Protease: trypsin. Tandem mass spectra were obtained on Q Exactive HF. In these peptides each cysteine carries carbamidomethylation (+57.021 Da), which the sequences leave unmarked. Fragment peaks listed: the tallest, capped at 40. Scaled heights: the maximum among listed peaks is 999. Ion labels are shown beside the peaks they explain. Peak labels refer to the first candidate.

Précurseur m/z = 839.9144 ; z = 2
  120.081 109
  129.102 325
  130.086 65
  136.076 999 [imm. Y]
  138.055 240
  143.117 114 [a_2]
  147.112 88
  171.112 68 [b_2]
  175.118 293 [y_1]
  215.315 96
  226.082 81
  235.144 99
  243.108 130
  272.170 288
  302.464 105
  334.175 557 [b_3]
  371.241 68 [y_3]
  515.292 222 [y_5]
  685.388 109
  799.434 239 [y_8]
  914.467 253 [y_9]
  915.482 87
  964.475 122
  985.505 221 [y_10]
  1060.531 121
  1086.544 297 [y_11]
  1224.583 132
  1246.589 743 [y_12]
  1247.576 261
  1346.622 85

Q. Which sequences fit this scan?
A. GLYVCTADNGIGSPVR (confident)

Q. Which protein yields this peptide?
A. Papilin (A0A7M7QCG3), residues 2436 to 2451 (not unique: other genes encoding it, 4).